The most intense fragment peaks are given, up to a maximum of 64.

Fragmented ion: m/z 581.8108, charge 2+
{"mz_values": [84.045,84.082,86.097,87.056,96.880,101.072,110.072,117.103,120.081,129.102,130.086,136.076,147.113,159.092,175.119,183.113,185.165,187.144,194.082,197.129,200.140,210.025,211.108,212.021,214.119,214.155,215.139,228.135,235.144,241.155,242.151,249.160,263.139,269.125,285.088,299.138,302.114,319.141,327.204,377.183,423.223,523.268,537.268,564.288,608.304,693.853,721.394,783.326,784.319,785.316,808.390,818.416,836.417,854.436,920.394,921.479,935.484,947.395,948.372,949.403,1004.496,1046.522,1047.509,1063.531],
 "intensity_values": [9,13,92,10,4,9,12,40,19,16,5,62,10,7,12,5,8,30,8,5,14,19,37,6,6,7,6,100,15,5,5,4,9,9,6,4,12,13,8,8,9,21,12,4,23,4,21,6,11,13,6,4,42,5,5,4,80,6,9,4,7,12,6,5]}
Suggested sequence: VQVDLANFEK (prob. 0.99)
Mods: none | Chemical formula: C52H83N13O17 | Monoisotopic mass: 1161.6030 Da | Precursor error: +3.5 ppm | Cleavage: one end was not made by the enzyme | Order not fixed by the main ion series: V1-Q2, F8-E9
Fragment ions:
- Imm-E-18, 84.045
- Imm-K-17, 84.082
- Imm-L/I, 86.097
- Imm-N, 87.056
- Imm-Q, 101.072
- Imm-F, 120.081
- y1-18, 129.102
- y1-17, 130.086
- y1, 147.113
- a2, 200.140
- b2-17, 211.108
- b2, 228.135
- b3, 327.204
- y3, 423.223
- y9-18^2, 523.268
- y4, 537.268
- y5, 608.304
- y6, 721.394
- y7, 836.417
- y8, 935.484
- y9-17, 1046.522

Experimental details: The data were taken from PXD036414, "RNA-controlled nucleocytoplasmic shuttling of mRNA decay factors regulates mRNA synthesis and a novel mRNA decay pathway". Origin (species): Saccharomyces cerevisiae. FLAG-tagged Xrn1 interactome affinity purified from yeast, separated by SDS-PAGE, in-gel trypsin digestion, LC-MS/MS on Q Exactive. Recorded for this sample: treatment: anti-FLAG pull-down (bait Xrn1-FLAG); extract: SDS-PAGE in-gel tryptic digest. Proteins were proteolysed with trypsin. Instrument: Q Exactive; fragmentation: HCD.